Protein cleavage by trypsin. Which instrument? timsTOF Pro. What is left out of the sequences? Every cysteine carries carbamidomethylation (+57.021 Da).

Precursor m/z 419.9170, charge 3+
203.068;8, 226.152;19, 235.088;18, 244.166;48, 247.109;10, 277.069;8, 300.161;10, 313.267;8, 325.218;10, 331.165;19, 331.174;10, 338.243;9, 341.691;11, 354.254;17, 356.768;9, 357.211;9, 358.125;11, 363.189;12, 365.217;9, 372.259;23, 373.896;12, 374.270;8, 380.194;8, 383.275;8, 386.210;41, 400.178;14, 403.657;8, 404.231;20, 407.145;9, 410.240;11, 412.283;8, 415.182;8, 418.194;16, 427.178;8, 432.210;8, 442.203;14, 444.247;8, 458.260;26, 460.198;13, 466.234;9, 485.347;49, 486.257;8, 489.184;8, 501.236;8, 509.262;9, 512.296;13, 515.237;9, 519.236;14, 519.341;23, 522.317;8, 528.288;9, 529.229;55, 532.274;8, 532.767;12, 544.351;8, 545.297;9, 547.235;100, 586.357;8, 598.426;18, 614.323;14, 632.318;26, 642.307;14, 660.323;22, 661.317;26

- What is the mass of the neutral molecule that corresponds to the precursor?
  The expression (m/z − 1.00728) × 3 evaluates to 1256.729 Da.

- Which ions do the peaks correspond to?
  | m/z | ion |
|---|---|
| 244.166 | y2 |
| 372.259 | y3 |
| 485.347 | y4 |
| 598.426 | y5 |
| 203.068 | b2 |
| 331.165 | b3 |
| 418.194 | b4 |
| 547.235 | b5 |
| 660.323 | b6 |
| 354.254 | y3-H2O |
| 519.341 | y9-H2O++ |
| 400.178 | b4-H2O |
| 529.229 | b5-H2O |
| 642.307 | b6-H2O |
| 458.260 | internal-KSEL |

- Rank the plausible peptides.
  {"SDKSELLLKPK": "near certain, 99%"}

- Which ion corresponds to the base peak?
  The signal at m/z 547.235 corresponds to b5, namely the first 5 residues (SDKSE), charge 1+.